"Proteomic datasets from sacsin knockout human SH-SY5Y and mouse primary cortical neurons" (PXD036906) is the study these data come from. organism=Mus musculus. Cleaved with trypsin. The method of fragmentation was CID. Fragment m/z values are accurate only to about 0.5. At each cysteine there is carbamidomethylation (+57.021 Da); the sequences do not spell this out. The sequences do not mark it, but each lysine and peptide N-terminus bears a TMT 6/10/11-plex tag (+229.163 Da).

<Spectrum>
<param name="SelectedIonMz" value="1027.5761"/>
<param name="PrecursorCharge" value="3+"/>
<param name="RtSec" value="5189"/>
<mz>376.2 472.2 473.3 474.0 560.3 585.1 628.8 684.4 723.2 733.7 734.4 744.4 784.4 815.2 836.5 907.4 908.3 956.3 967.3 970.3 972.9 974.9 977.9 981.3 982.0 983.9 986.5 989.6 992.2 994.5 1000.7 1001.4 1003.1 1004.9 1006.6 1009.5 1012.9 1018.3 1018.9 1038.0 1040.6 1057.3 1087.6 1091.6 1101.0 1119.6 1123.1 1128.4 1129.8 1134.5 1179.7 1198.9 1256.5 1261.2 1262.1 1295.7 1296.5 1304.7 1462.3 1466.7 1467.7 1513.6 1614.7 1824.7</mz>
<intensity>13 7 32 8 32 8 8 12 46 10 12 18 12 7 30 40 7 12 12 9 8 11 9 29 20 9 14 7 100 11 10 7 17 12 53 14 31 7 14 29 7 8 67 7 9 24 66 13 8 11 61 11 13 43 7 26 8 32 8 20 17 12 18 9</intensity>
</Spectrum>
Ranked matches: unassigned
Precursor neutral mass: 3079.706 Da